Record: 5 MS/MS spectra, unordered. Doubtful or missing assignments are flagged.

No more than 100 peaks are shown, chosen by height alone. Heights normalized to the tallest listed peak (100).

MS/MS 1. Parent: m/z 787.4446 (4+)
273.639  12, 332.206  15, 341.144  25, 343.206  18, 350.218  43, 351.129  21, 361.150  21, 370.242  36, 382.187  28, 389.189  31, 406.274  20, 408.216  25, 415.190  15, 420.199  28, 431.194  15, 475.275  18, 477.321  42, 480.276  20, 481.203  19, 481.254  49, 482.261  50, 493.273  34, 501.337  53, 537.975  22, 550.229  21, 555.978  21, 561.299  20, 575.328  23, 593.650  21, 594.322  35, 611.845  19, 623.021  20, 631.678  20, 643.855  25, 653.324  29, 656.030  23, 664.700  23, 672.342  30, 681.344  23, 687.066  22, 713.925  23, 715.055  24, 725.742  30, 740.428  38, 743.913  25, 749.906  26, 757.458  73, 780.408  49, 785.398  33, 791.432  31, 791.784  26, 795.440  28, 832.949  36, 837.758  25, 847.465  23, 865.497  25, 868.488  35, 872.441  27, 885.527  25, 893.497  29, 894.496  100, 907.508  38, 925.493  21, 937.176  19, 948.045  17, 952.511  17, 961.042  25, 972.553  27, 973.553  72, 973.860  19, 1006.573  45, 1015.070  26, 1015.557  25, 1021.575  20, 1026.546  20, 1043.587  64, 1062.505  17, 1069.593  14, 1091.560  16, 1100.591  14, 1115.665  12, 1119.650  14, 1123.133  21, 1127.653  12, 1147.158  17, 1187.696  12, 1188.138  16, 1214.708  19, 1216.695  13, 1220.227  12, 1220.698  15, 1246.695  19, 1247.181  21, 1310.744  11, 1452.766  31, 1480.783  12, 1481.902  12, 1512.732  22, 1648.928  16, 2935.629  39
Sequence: VLHMLDAILLHIEGHLQGLASQQQIQIK - fairly high, 90%
Matched intensity: 32% | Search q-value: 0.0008 | Protein match: Transmembrane protein 89 (Tmem89, Q9DA04)
What each peak is:
m/z 501.337: y4
m/z 757.458: y6 +QQ
m/z 885.527: y7 +Q
m/z 972.553: y8 +S
m/z 1043.587: y9 +A
m/z 1648.928: y15
m/z 1127.653: y20^2
m/z 350.218: b3 +VLH
m/z 481.254: b4 +M
m/z 780.408: b7 +LDA
m/z 893.497: b8 +I
m/z 1006.573: b9 +L
m/z 1119.650: b10 +L
m/z 725.742: b20^3
m/z 740.428: y6-17
m/z 868.488: y7-17
m/z 1026.546: y9-17
m/z 332.206: b3-18
m/z 894.496: b16-18^2
m/z 1123.133: b21-17^2
m/z 865.497: a8
m/z 431.194: internal MLDA
m/z 477.321: internal ILLH

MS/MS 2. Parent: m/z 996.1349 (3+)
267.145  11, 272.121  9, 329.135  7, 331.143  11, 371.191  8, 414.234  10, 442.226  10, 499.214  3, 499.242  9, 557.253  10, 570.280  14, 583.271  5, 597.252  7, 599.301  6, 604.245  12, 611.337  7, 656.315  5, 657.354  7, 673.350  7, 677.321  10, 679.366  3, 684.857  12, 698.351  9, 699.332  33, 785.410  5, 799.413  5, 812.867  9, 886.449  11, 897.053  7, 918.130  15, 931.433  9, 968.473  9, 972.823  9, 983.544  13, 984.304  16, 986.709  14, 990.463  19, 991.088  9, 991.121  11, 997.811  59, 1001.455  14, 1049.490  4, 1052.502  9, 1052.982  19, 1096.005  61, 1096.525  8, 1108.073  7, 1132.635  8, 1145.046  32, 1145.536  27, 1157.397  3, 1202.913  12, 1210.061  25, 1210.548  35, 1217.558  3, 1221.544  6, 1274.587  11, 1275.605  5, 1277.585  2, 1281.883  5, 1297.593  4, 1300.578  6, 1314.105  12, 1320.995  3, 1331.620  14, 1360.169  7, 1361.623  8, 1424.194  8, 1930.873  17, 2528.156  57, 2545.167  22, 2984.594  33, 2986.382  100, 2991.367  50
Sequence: AAEGIQEVSTAC(+57.02)TWNGRPC(+57.02)SLSVHIDK - low, 60%
What each peak is:
m/z 611.337: y5
m/z 684.857: y12^2
m/z 2545.167: y22
m/z 272.121: b3 +AAE
m/z 442.226: b5 +GI
m/z 570.280: b6 +Q
m/z 699.332: b7 +E
m/z 1217.558: b12
m/z 2528.156: y22-17
m/z 968.473: b10-18
m/z 1300.578: b13-18
m/z 1297.593: b24-18^2
m/z 414.234: a5
m/z 990.463: precursor-17^3
m/z 2986.382: precursor

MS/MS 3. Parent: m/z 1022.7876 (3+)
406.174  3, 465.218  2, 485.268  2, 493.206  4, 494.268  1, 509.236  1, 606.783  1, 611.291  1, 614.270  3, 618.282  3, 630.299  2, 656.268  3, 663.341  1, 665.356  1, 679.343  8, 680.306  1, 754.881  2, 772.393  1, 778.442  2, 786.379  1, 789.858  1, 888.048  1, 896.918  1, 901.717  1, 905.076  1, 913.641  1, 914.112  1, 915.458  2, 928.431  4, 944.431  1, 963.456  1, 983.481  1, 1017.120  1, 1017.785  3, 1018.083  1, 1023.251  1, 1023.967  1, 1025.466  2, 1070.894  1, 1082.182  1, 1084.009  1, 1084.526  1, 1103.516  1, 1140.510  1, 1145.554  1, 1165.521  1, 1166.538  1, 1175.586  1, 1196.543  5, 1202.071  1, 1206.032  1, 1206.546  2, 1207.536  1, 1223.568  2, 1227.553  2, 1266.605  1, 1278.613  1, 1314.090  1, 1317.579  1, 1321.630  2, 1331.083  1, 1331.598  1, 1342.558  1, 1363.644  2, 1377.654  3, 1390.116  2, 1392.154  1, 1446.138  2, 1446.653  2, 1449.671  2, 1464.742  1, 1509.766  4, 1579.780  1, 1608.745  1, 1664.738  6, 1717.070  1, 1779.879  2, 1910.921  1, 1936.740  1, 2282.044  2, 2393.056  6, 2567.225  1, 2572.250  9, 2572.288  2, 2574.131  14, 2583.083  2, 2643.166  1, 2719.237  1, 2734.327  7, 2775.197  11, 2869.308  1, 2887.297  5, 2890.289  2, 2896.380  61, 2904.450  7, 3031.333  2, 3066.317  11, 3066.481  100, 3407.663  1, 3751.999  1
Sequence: KSPATPQAKPDGAAGMAAEEEEDEYSGGLC(+57.02) - fairly high, 90%
Matched intensity: 17% | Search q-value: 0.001 | Protein match: Gamma-soluble NSF attachment protein (Napg, Q9CWZ7)
What each peak is:
m/z 406.174: y4
m/z 493.206: y5 +S
m/z 656.268: y6 +Y
m/z 485.268: b5
m/z 754.881: b16^2
m/z 1579.780: b17 +A
m/z 1779.879: b19 +AE
m/z 1084.009: b22^2 +EEE
m/z 2282.044: b23 +D
m/z 1206.032: b24^2 +E
m/z 2574.131: b25 +Y
m/z 1331.083: b26^2 +S
m/z 2775.197: b28 +GG
m/z 2393.056: b24-18
m/z 2643.166: b26-18
m/z 1017.120: precursor-17^3
m/z 3066.317: precursor

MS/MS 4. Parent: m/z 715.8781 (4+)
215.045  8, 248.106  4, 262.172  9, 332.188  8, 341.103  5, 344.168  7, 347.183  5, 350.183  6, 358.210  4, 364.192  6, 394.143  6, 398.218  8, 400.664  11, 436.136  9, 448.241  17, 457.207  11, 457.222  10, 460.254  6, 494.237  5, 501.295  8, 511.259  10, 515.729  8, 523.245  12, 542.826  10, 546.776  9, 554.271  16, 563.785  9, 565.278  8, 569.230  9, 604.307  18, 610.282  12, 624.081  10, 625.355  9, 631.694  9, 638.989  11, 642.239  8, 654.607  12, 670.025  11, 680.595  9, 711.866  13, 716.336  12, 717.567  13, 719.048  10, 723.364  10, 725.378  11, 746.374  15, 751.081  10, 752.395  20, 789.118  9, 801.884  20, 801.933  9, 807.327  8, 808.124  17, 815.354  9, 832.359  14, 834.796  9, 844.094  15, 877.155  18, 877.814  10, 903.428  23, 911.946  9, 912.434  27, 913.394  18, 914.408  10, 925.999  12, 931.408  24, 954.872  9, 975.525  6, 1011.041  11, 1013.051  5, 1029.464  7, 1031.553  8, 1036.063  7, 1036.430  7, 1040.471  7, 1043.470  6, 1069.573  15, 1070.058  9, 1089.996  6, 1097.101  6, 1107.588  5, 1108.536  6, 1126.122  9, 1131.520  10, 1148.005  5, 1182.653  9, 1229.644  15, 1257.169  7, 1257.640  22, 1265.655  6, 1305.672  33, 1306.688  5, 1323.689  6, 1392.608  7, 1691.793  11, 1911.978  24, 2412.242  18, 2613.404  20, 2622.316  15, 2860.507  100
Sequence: AC(+57.02)QHLILIGDHQQLRPSANVYDLAK - fairly high, 90%
Matched intensity: 22% | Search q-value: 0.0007 | Protein match: NFX1-type zinc finger-containing protein 1 (Znfx1, Q8R151)
What each peak is:
m/z 801.933: y14^2
m/z 1911.978: y17 +GDH
m/z 1013.051: y18^2 +I
m/z 1069.573: y19^2 +L
m/z 1126.122: y20^2 +I
m/z 751.081: y20^3
m/z 1182.653: y21^2 +L
m/z 877.155: y23^3 +QH
m/z 610.282: b5
m/z 723.364: b6 +I
m/z 1265.655: b22^2
m/z 844.094: b22^3
m/z 975.525: b17-18^2
m/z 1011.041: b18-18^2
m/z 2860.507: precursor

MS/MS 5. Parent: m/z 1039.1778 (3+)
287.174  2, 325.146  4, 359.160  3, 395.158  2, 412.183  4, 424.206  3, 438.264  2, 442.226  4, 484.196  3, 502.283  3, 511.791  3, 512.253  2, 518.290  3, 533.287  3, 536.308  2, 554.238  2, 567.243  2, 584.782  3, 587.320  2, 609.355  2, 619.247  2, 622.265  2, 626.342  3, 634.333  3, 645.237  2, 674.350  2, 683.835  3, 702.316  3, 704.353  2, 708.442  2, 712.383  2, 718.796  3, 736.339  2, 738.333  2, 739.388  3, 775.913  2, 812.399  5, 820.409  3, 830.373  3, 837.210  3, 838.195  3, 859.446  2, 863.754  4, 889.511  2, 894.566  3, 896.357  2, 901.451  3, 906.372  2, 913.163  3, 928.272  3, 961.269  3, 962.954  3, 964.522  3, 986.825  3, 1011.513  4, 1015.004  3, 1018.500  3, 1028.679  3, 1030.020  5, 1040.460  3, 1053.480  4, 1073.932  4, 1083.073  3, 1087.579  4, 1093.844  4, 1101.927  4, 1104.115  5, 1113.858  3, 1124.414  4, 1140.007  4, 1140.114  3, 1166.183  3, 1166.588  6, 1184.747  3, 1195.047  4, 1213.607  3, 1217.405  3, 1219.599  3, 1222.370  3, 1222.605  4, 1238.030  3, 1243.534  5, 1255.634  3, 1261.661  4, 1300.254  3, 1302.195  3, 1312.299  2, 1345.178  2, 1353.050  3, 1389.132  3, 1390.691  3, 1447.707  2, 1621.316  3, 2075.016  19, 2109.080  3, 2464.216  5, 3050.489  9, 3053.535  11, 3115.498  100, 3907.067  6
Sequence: DAATAVEQEKEILLEM(+15.99)IHSIQNSQDMR - very low, 30%; else DAATAVEQEKEILLEMIHSIQNSQDM(+15.99)R - very low, 30%
The peaks do not settle the modification site.
What each peak is, taking the likeliest candidate:
m/z 738.333: y12^2
m/z 359.160: b4
m/z 619.247: y5-17
m/z 412.183: b5-18
m/z 812.399: b15-17^2
m/z 3115.498: precursor

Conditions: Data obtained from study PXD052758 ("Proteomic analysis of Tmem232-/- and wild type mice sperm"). The sample material stems from Mus musculus. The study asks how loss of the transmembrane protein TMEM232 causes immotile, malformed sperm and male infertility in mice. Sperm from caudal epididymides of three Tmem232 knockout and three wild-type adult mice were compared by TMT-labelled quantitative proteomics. Protease for the digest: trypsin. The mass spectrometer was timsTOF Pro. Fragment m/z values are singly charged equivalents where a charge could be assigned, and as recorded otherwise.